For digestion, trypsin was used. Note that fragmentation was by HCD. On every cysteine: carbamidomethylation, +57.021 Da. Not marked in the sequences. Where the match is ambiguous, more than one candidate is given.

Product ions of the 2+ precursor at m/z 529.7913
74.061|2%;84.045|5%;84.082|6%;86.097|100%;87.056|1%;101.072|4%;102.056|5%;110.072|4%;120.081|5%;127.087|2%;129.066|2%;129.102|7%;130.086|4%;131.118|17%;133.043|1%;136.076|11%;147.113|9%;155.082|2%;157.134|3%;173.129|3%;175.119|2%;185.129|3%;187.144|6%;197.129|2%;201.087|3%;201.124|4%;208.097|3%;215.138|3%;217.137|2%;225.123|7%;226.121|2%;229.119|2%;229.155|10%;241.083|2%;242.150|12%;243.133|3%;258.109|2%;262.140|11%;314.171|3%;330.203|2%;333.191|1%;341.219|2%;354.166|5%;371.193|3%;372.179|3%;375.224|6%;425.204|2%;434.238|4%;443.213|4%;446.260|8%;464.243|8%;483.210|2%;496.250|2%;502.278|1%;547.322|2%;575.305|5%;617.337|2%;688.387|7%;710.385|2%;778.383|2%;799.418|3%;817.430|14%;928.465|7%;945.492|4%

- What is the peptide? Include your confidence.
  IQELEAIDK (0.99)

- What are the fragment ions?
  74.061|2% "none";84.045|5% "E-H2O immonium";84.082|6% "K-NH3 immonium";86.097|100% "L/I immonium";87.056|1% "none";101.072|4% "Q immonium";102.056|5% "E immonium";110.072|4% "none";120.081|5% "none";127.087|2% "none";129.066|2% "none";129.102|7% "y1-H2O+";130.086|4% "y1-NH3+";131.118|17% "none";133.043|1% "none";136.076|11% "none";147.113|9% "y1+";155.082|2% "none";157.134|3% "internal AI-CO";173.129|3% "none";175.119|2% "none";185.129|3% "internal AI";187.144|6% "none";197.129|2% "none";201.087|3% "internal EA";201.124|4% "internal ID-CO";208.097|3% "none";215.138|3% "internal EL-CO";217.137|2% "none";225.123|7% "b2-NH3+";226.121|2% "none";229.119|2% "internal ID";229.155|10% "none";241.083|2% "none";242.150|12% "b2+";243.133|3% "internal EL";258.109|2% "internal QE";262.140|11% "y2+";314.171|3% "internal LEA";330.203|2% "none";333.191|1% "none";341.219|2% "none";354.166|5% "b3-NH3+";371.193|3% "b3+";372.179|3% "internal ELE";375.224|6% "y3+";425.204|2% "none";434.238|4% "none";443.213|4% "internal ELEA";446.260|8% "y4+";464.243|8% "y8-H2O++";483.210|2% "none";496.250|2% "none";502.278|1% "none";547.322|2% "none";575.305|5% "y5+";617.337|2% "none";688.387|7% "y6+";710.385|2% "none";778.383|2% "none";799.418|3% "y7-H2O+";817.430|14% "y7+";928.465|7% "y8-NH3+";945.492|4% "y8+"

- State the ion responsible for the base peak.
  The peak at m/z 86.097 belongs to L/I immonium, i.e. the immonium ion of leucine or isoleucine.

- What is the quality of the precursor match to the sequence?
  The theoretical value, m/z 529.7900, yields a relative error of +2.4 ppm.

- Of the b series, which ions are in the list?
  b2 and b3.